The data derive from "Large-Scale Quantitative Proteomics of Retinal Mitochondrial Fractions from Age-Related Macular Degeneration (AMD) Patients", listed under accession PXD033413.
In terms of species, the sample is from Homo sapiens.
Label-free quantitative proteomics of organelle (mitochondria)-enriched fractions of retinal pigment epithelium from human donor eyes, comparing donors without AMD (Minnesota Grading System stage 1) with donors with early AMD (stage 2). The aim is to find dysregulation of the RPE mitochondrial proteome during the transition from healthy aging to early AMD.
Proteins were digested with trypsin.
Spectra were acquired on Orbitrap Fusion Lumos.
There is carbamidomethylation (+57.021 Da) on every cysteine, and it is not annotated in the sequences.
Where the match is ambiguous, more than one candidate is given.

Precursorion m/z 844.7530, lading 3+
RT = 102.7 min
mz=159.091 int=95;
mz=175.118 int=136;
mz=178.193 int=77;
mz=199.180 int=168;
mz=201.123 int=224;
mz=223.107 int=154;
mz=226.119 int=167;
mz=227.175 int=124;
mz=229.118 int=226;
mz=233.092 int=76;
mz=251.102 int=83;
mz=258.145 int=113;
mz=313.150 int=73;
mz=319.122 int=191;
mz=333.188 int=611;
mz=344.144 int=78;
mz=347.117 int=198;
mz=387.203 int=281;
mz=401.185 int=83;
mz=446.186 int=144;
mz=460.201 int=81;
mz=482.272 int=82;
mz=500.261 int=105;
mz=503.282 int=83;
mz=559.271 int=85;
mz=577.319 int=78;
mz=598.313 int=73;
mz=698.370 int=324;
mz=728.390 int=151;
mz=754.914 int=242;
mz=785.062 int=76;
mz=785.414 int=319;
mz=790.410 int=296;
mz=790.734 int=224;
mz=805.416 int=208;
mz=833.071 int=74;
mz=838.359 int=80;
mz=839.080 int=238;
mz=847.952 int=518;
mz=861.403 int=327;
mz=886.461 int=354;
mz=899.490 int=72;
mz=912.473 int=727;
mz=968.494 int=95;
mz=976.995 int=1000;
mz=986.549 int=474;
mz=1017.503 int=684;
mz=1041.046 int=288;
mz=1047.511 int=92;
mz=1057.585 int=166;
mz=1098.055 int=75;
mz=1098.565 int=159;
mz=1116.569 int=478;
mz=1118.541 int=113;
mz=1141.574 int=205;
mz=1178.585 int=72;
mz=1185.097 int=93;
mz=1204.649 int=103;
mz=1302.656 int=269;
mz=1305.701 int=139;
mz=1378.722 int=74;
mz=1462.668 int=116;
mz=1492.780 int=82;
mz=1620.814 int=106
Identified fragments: 175.12: y1 +R, 333.19: y3 +AS, 805.42: y7, 598.31: y10²⁺ +AYR, 698.37: y12²⁺ +SL, 754.91: y13²⁺ +I, 847.95: y14²⁺ +W, 912.47: y15²⁺ +E, 977.00: y16²⁺ +E, 1041.05: y17²⁺ +K, 1098.06: y18²⁺ +N, 1141.57: y19²⁺ +S, 1185.10: y20²⁺ +S, 251.10: b2 +YS, 838.36: b7, 1178.59: y10-NH3, 233.09: b2-H2O, 223.11: a2, 839.08: precursor-NH3³⁺, 201.12: internal-IS, 258.15: internal-KE, 387.20: internal-WIS, 159.09: immonium W, 1098.57: y18²⁺ 13C
ID: YSSNKEEWISLAYRPFLDASR
How sure: 0.99
Modifications: none | Precursor mass error: -2.9 ppm | Intensity explained: 47% | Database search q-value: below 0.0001 | From protein: Alpha-1,2-mannosyltransferase ALG9 (ALG9, Q9H6U8) | Position in protein: 551-571 | Species: Homo sapiens | Precursor neutral mass: 2531.237 Da
Probable co-eluting peptide: VETGVLKPGM(+15.99)VVTFAPVNVTTEVK, charge 3, m/z 844.46; its peaks: 229.12: b2, 577.32: y5, 986.55: y9, 1057.59: y10, 1204.65: y11, 1305.70: y12